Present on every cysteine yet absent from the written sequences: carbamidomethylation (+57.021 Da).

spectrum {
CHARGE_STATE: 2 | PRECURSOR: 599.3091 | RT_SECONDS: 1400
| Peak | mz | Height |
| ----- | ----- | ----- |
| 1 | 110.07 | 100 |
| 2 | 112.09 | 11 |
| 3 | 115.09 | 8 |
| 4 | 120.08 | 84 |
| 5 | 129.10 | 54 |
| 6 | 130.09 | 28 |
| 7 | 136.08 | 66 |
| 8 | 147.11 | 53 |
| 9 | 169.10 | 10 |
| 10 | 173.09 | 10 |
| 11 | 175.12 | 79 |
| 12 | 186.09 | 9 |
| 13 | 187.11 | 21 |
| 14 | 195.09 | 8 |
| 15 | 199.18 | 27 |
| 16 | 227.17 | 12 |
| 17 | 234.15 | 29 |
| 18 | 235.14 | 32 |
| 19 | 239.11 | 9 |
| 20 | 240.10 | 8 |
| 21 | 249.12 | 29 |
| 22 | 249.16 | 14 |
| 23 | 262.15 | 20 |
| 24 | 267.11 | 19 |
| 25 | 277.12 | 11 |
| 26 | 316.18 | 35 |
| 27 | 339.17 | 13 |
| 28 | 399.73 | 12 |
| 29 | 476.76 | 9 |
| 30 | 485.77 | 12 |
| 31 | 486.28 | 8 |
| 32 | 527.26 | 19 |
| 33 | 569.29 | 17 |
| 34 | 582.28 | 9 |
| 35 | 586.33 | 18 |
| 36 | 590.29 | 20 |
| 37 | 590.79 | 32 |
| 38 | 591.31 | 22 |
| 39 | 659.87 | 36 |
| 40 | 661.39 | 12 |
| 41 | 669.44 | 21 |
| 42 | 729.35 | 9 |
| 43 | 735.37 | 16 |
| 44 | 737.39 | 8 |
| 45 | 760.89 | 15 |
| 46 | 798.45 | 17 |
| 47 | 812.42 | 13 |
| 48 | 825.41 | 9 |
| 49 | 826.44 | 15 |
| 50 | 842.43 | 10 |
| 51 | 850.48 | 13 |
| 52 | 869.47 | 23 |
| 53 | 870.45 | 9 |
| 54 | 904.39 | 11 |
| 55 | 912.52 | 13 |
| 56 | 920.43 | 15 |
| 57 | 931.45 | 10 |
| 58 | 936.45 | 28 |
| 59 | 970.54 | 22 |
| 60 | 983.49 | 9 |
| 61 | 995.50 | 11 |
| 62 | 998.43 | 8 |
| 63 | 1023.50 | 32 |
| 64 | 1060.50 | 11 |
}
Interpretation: (-17.03)-QQVLDRYHR - 90%
Modifications: cyclisation to pyroglutamate on the N-terminus | Formula: C52H80N18O15 | Precursor mass error: -1.2 ppm | Intensity explained: 30% | Bond coverage: 4 of 8 | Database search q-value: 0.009 | Observed mass: 1196.604 Da | Stretches of unproven order: Q1-Q2, L4-D5, R6-H8
Peak labels: 110.07 imm. H, 112.09 imm. R-NH3, 136.08 imm. Y, 175.12 y1, 240.10 b2, 316.18 y4++, 339.17 b3, 590.79 p-NH3++, 729.35 y5-NH3, 842.43 y6-NH3, 995.50 a8, 1023.50 b8

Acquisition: The study covers Homo sapiens and Mus musculus. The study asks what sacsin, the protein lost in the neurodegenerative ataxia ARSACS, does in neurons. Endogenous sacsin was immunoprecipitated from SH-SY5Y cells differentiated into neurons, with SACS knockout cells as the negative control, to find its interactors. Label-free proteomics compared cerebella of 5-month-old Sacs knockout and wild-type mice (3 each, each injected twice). Sample conditions: strain: C57BL/6; material: cerebellum; genotype: wild type; extract: whole tissue lysate (8 M urea); method: Orbitrap Exploris 480. Digestion of the proteins employed trypsin. Fragmentation by HCD.